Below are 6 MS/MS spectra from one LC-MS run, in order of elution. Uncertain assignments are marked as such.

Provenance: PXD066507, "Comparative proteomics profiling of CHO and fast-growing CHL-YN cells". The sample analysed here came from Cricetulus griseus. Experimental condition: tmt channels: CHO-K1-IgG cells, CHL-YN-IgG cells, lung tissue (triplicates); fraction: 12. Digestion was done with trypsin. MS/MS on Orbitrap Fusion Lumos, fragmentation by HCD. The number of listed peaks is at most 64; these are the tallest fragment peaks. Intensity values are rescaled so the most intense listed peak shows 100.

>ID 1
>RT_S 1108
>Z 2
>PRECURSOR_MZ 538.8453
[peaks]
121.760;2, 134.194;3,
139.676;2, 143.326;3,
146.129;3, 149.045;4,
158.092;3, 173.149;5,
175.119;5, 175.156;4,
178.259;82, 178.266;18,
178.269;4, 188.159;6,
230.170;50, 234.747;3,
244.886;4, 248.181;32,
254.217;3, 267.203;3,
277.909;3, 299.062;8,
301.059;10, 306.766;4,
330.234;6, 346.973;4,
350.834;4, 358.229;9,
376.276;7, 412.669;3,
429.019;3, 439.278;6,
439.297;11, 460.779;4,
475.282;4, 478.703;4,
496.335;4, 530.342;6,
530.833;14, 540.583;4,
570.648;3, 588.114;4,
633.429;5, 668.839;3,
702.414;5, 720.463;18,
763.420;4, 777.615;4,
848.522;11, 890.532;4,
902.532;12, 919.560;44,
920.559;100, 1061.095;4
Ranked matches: no reliable match

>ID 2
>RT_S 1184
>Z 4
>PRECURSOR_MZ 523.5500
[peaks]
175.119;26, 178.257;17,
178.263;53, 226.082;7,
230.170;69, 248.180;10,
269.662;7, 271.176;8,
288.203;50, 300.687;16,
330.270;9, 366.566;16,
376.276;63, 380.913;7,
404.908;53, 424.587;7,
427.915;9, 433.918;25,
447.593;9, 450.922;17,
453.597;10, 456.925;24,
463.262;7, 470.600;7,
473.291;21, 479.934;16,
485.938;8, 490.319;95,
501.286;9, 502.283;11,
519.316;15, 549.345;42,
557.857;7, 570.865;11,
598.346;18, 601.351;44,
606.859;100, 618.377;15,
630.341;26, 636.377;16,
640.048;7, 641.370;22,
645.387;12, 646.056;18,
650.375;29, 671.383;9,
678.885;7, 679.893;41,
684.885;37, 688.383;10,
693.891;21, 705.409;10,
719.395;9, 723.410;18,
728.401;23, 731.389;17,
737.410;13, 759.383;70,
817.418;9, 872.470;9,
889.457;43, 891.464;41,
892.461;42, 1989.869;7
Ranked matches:
1. (tmt)-K(tmt)RPAADDSSSQNK(tmt) (near certain, 98%)
Theoretical neutral mass: 2090.1689 Da
Precursor error: +1.0 ppm
Peak assignments: [(606.86, "b7^2"), (490.32, "y2"), (230.17, "intact tag"), (376.28, "y1"), (404.91, "b7^3"), (601.35, "y3-NH3"), (549.35, "b6^2"), (684.89, "b9-H2O^2"), (650.38, "b8^2"), (433.92, "b8^3"), (728.40, "b10-H2O^2"), (641.37, "b8-H2O^2"), (693.89, "b9^2"), (473.29, "y2-NH3"), (598.35, "b7-NH3^2"), (366.57, "b6^3"), (618.38, "y3"), (737.41, "b10^2"), (705.41, "y4"), (688.38, "y4-NH3")]

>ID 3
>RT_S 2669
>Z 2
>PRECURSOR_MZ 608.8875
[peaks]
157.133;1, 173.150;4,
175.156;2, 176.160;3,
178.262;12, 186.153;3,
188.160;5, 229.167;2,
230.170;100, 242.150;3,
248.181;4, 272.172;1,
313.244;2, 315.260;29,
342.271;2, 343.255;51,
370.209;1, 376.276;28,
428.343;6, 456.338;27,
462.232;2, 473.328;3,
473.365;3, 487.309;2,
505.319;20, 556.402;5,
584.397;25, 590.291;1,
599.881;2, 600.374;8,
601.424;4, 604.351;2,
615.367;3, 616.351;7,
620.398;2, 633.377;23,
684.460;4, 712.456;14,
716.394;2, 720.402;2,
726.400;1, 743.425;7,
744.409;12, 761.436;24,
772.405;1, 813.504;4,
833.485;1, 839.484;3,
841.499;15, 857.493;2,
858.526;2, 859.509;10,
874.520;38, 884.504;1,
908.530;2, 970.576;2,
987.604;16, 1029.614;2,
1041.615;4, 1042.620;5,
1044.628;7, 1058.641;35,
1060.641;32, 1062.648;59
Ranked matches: not identified

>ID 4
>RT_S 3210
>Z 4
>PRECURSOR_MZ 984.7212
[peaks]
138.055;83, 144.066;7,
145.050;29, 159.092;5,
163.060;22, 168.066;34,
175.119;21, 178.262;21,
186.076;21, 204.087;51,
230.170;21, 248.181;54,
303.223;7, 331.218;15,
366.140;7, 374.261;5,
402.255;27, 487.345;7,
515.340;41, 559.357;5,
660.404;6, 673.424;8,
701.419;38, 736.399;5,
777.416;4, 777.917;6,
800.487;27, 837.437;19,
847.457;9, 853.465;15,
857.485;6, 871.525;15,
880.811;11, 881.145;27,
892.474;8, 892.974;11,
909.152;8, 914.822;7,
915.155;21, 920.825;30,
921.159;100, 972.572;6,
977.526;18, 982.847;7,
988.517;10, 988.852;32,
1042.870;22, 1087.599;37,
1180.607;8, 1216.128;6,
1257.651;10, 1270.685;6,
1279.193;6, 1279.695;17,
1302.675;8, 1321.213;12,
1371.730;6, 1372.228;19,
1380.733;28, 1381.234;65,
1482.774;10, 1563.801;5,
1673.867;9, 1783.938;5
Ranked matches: unidentified

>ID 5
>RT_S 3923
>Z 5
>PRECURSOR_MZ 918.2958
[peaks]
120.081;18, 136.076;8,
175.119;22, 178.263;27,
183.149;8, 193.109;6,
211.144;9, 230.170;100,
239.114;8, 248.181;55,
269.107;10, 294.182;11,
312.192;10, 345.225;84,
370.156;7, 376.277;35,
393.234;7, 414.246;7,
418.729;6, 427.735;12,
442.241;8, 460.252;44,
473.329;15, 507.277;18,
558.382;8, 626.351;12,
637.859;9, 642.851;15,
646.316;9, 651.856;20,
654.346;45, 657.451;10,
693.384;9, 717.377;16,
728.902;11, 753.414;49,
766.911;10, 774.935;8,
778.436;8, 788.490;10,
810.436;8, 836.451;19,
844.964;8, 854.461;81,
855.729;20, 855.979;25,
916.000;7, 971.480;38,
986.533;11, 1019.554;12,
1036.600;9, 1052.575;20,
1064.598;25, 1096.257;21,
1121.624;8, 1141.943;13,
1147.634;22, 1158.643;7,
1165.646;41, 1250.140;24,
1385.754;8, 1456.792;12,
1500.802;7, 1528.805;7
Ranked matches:
1. (tmt)-YNFVTPLTHMVVTK(tmt)PEGQEQFQVAGK(tmt)PVEADNGLR (very likely, 90%)
Theoretical neutral mass: 4586.4564 Da
Precursor error: -3.0 ppm
Peak assignments: [(230.17, "intact tag"), (345.23, "y3"), (854.46, "b5"), (753.41, "b4"), (654.35, "b3"), (1165.65, "b8"), (1064.60, "b7"), (1147.63, "b8-H2O"), (175.12, "y1"), (651.86, "b9^2"), (836.45, "b5-H2O"), (120.08, "imm. F"), (507.28, "b2"), (717.38, "b10^2"), (642.85, "b9-H2O^2"), (626.35, "a3"), (294.18, "TPL-H2O internal"), (766.91, "b11^2"), (312.19, "TPL internal"), (269.11, "HM internal"), (657.45, "VVTK(tmt) internal"), (1036.60, "b14-H2O^2"), (211.14, "PL internal"), (183.15, "PL-CO internal"), (136.08, "imm. Y"), (239.11, "TH internal"), (442.24, "y4-NH3"), (558.38, "VTK(tmt) internal"), (1158.64, "b16^2"), (370.16, "THM internal"), (393.23, "b1")]

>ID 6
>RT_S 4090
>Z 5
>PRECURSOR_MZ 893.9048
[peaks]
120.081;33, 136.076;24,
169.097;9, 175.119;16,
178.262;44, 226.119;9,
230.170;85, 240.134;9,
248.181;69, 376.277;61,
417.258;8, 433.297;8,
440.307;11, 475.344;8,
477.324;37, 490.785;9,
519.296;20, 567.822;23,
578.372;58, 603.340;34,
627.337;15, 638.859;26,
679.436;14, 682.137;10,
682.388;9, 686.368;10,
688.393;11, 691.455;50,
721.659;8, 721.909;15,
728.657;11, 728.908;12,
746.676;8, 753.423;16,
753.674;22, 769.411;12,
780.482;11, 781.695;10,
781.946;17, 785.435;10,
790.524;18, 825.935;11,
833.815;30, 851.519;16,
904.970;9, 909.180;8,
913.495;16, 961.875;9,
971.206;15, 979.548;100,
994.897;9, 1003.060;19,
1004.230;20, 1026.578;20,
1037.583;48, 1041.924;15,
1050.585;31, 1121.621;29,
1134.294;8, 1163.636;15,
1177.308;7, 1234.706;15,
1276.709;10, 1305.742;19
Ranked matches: no confident match